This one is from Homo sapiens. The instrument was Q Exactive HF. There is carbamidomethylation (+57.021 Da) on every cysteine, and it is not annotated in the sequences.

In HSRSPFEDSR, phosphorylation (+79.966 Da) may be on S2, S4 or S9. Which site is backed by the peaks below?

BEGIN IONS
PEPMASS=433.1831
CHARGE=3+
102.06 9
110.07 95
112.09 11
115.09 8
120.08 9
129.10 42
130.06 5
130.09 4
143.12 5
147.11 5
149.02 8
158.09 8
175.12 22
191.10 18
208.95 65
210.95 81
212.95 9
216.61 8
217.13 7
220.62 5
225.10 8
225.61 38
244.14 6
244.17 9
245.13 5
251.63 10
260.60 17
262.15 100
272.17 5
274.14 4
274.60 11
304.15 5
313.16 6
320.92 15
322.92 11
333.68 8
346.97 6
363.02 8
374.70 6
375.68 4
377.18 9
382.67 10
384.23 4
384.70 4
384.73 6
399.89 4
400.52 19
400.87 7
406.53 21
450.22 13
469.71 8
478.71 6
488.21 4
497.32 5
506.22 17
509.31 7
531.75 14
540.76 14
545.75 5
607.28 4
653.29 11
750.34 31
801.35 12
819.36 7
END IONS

It sits on S4: HSRS(+79.97)PFEDSR. Modification at S4 explains b(3)^2 at 191.10 and b(2) at 225.10; modification at S2 does not. The ion evidence from y(2) at 262.15, y(4) at 506.22 and y(6) at 750.34 matches a modified S4 and not a modification on S9.

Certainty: 0.98
Fragment annotation: 102.06 (imm. E); 110.07 (imm. H); 112.09 (imm. R-NH3); 120.08 (imm. F); 158.09 (y(1)-NH3); 175.12 (y(1)); 191.10 (b(3)^2); 225.10 (b(2)); 225.61 (b(4)-H3PO4^2); 244.14 (y(2)-H2O); 245.13 (y(2)-NH3); 262.15 (y(2)); 274.14 (b(5)-H3PO4^2); 274.60 (b(4)^2); 375.68 (y(6)^2); 377.18 (y(3)); 400.52 (prec-H3PO4^3); 450.22 (b(4)-H3PO4); 469.71 (b(8)-H3PO4^2); 488.21 (y(4)-H2O); 506.22 (y(4)); 531.75 (y(9)-H3PO4^2); 653.29 (y(5)); 750.34 (y(6)); 819.36 (y(7)-H3PO4)